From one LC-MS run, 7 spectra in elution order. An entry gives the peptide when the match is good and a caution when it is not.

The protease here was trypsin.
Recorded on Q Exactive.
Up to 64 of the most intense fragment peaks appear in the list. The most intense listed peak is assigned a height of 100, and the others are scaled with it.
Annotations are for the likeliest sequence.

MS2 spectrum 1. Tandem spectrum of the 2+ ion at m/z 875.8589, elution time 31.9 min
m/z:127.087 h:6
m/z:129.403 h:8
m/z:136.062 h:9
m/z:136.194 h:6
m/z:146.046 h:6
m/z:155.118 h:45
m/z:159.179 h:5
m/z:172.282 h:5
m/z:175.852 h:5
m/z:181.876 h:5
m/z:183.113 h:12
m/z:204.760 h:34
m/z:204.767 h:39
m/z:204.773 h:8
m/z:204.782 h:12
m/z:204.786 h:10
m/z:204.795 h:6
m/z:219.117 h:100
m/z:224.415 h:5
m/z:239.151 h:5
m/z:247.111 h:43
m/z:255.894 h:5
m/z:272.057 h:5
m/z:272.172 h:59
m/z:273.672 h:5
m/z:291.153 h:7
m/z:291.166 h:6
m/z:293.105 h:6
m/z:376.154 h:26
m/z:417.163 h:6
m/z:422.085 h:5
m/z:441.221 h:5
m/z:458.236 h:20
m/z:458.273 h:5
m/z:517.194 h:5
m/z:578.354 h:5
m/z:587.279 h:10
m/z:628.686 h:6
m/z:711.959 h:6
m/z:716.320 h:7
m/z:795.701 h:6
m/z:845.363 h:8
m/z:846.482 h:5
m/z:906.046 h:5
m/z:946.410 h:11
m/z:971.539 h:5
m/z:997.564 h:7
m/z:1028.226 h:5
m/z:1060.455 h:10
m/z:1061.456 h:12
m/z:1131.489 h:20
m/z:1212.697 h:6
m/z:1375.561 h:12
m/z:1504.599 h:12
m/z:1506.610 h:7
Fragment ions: 272.172 (y2 +PR) | 458.236 (y4 +GE) | 587.279 (y5 +E) | 716.320 (y6 +E) | 845.363 (y7 +E) | 946.410 (y8 +T) | 1060.455 (y9 +N) | 1131.489 (y10 +A) | 1375.561 (y12 +DE) | 1504.599 (y13 +E) | 247.111 (b2 +M(ox)V) | 376.154 (b3 +E) | 183.113 (b2-CH4SO) | 219.117 (a2) | 1061.456 (y9 M+1)
Best hit: M(ox)VEDEANTEEEGEPR, probability 75%

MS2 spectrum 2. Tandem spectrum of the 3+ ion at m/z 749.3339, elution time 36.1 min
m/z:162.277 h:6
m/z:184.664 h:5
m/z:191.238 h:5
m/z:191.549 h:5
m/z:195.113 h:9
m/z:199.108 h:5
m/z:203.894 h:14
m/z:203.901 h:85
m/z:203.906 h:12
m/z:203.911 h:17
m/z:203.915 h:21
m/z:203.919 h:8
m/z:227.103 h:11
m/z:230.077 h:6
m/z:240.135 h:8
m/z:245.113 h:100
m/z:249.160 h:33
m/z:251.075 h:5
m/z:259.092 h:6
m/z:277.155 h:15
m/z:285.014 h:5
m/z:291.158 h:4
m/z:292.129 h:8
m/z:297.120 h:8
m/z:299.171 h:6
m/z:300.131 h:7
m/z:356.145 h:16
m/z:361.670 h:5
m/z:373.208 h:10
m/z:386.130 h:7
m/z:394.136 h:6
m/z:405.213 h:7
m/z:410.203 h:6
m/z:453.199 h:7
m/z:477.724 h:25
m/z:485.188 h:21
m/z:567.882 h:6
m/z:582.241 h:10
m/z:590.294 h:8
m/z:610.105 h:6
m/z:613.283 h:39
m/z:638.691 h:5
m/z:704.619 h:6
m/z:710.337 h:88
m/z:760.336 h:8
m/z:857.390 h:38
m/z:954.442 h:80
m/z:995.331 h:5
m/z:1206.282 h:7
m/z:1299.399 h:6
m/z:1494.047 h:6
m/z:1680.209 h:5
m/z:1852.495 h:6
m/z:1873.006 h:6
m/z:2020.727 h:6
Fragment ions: 245.113 (y2 +PE) | 373.208 (y3 +K) | 760.336 (y6 +EEE) | 857.390 (y7 +P) | 954.442 (y8 +P) | 477.724 (y8^2) | 277.155 (b2 +LY) | 405.213 (b3 +Q) | 590.294 (b5 +GQ) | 227.103 (y2-H2O) | 613.283 (y5-H2O) | 249.160 (a2) | 195.113 (int. PP) | 230.077 (int. GGD) | 259.092 (int. EE) | 292.129 (int. YQ) | 300.131 (int. GQGG) | 356.145 (int. PEE) | 453.199 (int. PPEE) | 485.188 (int. PEEE) | 582.241 (int. PPEEE) | 710.337 (int. PPEEEK)
Best hit: LYQGQGGGQGGDSSPPEEEKPE, probability 90%

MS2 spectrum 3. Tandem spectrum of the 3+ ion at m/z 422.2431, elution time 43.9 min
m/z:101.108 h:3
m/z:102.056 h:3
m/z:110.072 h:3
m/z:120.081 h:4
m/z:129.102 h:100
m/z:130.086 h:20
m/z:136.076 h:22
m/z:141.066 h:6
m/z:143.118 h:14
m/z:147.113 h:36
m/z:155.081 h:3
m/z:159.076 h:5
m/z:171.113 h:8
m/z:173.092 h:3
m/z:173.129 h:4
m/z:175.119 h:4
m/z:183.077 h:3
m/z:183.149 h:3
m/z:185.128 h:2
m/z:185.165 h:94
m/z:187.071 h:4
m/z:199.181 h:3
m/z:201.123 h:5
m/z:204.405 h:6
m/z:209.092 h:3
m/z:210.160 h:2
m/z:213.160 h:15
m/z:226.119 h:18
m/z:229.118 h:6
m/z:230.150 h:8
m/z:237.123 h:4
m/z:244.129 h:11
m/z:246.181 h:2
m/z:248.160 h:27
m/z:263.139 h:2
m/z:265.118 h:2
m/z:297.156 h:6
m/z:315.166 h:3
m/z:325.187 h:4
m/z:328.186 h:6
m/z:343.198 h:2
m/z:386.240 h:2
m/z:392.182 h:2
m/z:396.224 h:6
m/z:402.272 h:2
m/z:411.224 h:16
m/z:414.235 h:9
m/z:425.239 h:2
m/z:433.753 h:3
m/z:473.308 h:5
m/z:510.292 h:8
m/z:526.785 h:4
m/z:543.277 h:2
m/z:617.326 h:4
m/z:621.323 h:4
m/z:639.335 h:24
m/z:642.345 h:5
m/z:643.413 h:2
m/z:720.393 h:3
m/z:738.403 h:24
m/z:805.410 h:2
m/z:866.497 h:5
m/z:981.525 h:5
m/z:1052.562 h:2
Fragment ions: 147.113 (y1 +K) | 248.160 (y2 +T) | 411.224 (y3 +Y) | 510.292 (y4 +V) | 639.335 (y5 +E) | 738.403 (y6 +V) | 866.497 (y7 +K) | 433.753 (y7^2) | 981.525 (y8 +D) | 1052.562 (y9 +A) | 526.785 (y9^2) | 213.160 (b2 +LV) | 129.102 (y1-H2O) | 130.086 (y1-NH3) | 230.150 (y2-H2O) | 621.323 (y5-H2O) | 720.393 (y6-H2O) | 425.239 (y7-NH3^2) | 185.165 (a2) | 143.118 (int. VA-CO) | 159.076 (int. AD-CO) | 171.113 (int. VA) | 187.071 (int. AD) | 201.123 (int. VE-CO) | 229.118 (int. VE) | 237.123 (int. YT-CO) | 244.129 (int. DK) | 263.139 (int. VY) | 265.118 (int. YT) | 315.166 (int. ADK) | 328.186 (int. VEV) | 343.198 (int. DKV) | 392.182 (int. EVY) | 414.235 (int. VADK) | 101.108 (immonium K) | 102.056 (immonium E) | 136.076 (immonium Y)
Best hit: LVADKVEVYTK, probability 99%

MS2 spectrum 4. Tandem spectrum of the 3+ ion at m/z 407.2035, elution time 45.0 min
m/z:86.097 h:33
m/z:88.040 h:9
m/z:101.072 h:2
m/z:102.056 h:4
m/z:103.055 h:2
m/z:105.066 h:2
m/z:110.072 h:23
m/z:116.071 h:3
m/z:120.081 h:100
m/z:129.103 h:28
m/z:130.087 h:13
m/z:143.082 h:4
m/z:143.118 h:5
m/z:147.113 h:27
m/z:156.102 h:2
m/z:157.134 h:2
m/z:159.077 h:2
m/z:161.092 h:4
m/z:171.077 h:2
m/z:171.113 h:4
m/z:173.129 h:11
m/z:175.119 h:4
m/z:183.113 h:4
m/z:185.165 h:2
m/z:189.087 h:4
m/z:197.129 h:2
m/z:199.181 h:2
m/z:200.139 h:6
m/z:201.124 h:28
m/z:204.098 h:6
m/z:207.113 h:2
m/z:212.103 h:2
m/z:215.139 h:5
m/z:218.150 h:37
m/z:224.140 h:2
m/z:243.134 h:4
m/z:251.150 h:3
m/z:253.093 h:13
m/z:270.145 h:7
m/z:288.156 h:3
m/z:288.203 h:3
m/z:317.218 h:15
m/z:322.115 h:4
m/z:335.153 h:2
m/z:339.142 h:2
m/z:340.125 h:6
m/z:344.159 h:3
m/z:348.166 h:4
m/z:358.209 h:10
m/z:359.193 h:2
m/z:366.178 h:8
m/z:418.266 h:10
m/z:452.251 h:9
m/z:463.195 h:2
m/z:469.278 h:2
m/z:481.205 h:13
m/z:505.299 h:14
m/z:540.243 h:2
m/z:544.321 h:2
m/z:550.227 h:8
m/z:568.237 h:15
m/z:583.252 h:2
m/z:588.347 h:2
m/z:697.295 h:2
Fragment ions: 147.113 (y1 +K) | 218.150 (y2 +A) | 317.218 (y3 +V) | 418.266 (y4 +T) | 505.299 (y5 +S) | 366.178 (b3 +DIH) | 481.205 (b4 +D) | 568.237 (b5 +S) | 129.103 (y1-H2O) | 130.087 (y1-NH3) | 200.139 (y2-H2O) | 348.166 (b3-H2O) | 463.195 (b4-H2O) | 550.227 (b5-H2O) | 697.295 (b6-H2O) | 88.040 (a1) | 201.124 (a2) | 540.243 (a5) | 143.118 (int. VA-CO) | 161.092 (int. ST-CO) | 171.077 (int. ST-H2O) | 171.113 (int. VA) | 189.087 (int. ST) | 251.150 (int. IH) | 253.093 (int. HD) | 270.145 (int. STV-H2O) | 288.156 (int. STV) | 322.115 (int. HDS-H2O) | 340.125 (int. HDS) | 359.193 (int. STVA) | 86.097 (immonium L/I) | 110.072 (immonium H) | 120.081 (immonium F)
Best hit: DIHDSFSTVAK, probability 98%

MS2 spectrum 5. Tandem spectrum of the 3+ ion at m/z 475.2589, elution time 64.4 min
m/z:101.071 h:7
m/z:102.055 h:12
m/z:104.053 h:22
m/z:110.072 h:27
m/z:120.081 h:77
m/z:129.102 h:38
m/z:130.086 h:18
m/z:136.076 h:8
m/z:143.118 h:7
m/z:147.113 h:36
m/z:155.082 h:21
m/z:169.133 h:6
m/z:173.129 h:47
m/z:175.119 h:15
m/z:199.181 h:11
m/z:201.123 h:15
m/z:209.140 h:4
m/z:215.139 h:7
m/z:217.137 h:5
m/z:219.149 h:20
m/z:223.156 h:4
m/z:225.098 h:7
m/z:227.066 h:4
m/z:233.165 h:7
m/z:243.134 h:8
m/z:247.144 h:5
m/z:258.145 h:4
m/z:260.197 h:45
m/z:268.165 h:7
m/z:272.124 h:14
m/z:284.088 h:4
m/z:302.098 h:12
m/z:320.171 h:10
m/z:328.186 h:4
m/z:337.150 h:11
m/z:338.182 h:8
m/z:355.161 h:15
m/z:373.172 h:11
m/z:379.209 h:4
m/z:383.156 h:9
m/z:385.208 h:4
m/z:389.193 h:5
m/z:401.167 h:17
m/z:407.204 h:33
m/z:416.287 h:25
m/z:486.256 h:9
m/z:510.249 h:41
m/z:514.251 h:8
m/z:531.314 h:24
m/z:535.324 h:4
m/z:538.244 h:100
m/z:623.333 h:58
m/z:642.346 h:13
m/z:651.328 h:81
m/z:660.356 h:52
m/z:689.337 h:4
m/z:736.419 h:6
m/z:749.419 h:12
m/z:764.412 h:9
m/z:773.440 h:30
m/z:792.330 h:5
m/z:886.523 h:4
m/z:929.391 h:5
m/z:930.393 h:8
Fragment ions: nothing assigned
Best hit: not identified

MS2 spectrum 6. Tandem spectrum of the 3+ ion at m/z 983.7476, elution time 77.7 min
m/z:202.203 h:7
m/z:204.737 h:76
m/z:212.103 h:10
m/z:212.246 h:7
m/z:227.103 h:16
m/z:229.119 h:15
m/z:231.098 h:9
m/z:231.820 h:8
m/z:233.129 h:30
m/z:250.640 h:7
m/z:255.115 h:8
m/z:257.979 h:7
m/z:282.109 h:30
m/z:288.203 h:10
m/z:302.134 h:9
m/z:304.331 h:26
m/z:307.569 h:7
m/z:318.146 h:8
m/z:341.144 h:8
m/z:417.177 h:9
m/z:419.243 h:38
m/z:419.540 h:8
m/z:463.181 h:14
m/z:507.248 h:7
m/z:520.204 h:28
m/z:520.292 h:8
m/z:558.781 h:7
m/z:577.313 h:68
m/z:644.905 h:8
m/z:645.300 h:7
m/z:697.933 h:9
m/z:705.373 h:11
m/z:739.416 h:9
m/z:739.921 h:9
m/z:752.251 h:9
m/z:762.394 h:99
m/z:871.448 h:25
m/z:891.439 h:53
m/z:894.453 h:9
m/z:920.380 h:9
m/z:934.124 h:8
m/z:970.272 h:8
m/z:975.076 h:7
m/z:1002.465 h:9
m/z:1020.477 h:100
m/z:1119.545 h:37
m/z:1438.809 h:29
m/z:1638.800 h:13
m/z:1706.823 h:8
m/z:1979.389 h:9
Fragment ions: 288.203 (y2 +IR) | 419.243 (y3 +M) | 520.292 (y4 +T) | 577.313 (y5 +G) | 705.373 (y6 +Q) | 762.394 (y7 +G) | 891.439 (y8 +E) | 1020.477 (y9 +E) | 1119.545 (y10 +V) | 1002.465 (y9-H2O) | 229.119 (int. VE) | 231.098 (int. TE) | 318.146 (int. PYG) | 417.177 (int. WTE) | 463.181 (int. DSPY)
Best hit: C(cam)DSPYGPWTEWSDC(cam)SVEEGQGTMIR at M+2, probability 90%

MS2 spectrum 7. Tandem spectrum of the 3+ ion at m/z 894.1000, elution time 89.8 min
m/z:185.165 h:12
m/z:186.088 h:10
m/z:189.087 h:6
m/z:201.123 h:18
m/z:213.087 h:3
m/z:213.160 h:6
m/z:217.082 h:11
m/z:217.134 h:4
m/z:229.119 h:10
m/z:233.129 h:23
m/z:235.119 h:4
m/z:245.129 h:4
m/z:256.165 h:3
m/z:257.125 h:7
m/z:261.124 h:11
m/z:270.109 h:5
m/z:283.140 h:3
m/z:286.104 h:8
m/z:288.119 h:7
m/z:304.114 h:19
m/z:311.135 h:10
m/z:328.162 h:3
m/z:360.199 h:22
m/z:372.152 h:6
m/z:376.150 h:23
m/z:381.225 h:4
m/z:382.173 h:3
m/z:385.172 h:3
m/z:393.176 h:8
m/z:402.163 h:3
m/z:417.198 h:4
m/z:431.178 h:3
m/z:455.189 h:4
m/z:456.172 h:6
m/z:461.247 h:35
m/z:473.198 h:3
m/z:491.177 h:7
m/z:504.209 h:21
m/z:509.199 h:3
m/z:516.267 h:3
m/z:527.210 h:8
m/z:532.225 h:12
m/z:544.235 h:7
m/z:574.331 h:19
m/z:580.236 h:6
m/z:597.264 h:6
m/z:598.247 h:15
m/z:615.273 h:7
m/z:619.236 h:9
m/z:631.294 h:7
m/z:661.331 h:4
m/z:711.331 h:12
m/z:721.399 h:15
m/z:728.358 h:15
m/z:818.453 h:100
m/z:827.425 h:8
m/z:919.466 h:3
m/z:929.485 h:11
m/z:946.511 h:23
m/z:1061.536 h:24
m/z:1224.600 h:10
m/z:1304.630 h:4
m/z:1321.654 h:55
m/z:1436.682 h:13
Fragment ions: 360.199 (y3 +GQR) | 461.247 (y4 +T) | 574.331 (y5 +L) | 721.399 (y6 +F) | 818.453 (y7 +P) | 946.511 (y8 +Q) | 1061.536 (y9 +D) | 1224.600 (y10 +Y) | 1321.654 (y11 +P) | 661.331 (y11^2) | 1436.682 (y12 +D) | 217.082 (b2 +TD) | 288.119 (b3 +A) | 402.163 (b4 +N) | 473.198 (b5 +A) | 544.235 (b6 +A) | 615.273 (b7 +A) | 728.358 (b8 +L) | 827.425 (b9 +V) | 929.485 (y8-NH3) | 1304.630 (y11-NH3) | 270.109 (b3-H2O) | 455.189 (b5-H2O) | 456.172 (b5-NH3) | 527.210 (b6-NH3) | 597.264 (b7-H2O) | 598.247 (b7-NH3) | 711.331 (b8-NH3) | 189.087 (a2) | 185.165 (int. LV-CO) | 186.088 (int. AN) | 201.123 (int. VT) | 213.087 (int. DP) | 213.160 (int. LV) | 217.134 (int. PF-CO) | 229.119 (int. DI) | 233.129 (int. PY-CO) | 245.129 (int. PF) | 256.165 (int. AAL) | 257.125 (int. ANA) | 261.124 (int. PY) | 286.104 (int. TSD-H2O) | 304.114 (int. TSD) | 328.162 (int. ANAA) | 372.152 (int. DANA) | 376.150 (int. DPY) | 417.198 (int. TSDI) | 431.178 (int. SDID) | 491.177 (int. DPYD) | 504.209 (int. PYDQ)
Best hit: TDANAAALVTSDIDPYDQPFLTGQR at M+1, probability 99%